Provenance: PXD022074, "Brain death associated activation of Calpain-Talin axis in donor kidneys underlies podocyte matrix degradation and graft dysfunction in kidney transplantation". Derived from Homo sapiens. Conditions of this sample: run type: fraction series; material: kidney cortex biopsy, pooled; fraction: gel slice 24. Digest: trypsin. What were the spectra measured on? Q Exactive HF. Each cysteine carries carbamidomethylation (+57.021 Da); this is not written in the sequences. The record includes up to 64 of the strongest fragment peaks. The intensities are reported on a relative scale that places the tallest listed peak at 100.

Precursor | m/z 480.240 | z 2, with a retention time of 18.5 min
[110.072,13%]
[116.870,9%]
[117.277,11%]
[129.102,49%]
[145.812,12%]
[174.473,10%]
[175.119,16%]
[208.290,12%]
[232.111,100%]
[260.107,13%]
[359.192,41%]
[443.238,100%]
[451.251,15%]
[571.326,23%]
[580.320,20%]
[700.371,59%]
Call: CVEKPGNR, probability 0.99
Modifications: only the fixed ones | Bond coverage: 4 of 7 | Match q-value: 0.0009 | Protein: Mitochondrial import inner membrane translocase subunit Tim8 B (TIMM8B, Q9Y5J9) | Order not fixed by the main ion series: C1-V2, P5-N7
Labelled peaks:
y1	175.12
a2	232.11
b2	260.11
y4	443.24
y5	571.33
y6	700.37